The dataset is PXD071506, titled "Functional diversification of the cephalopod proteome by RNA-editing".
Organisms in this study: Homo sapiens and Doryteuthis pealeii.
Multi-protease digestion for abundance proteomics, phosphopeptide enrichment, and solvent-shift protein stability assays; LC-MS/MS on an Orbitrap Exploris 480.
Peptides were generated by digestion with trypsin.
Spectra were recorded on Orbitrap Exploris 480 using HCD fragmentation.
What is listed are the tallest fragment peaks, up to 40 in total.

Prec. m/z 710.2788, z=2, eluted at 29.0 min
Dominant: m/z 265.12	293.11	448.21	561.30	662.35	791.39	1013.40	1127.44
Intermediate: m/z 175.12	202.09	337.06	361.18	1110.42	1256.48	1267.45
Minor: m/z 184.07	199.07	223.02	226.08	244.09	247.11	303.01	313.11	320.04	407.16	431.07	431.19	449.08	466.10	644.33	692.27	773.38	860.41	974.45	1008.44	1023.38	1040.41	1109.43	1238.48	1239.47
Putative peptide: YENC[+119.0041]ETISGER
Reliability: 0.90
Calculated mass: 1418.5442 Da; Precursor error: -0.8 ppm; Explained intensity: 88%; Bond coverage: 9 of 10; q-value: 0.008; Protein match: Na+/K+ ATPase beta subunit (A4LAB0)
Identified fragments: y9 = 1127.44; a2 = 265.12; y6 = 662.35; y4 = 448.21; y7 = 791.39; b2 = 293.11; y8 = 1013.40; y5 = 561.30; y1 = 175.12; y10 = 1256.48; y9-NH3 = 1110.42; y3 = 361.18; NC[+119.0041] internal = 337.06; y10-NH3 = 1239.47; b3 = 407.16; y7-H2O = 773.38; y4-NH3 = 431.19; EN-H2O internal = 226.08; EN internal = 244.09; y10-H2O = 1238.48; ENC[+119.0041] internal = 466.10; y9-H2O = 1109.43; y6-H2O = 644.33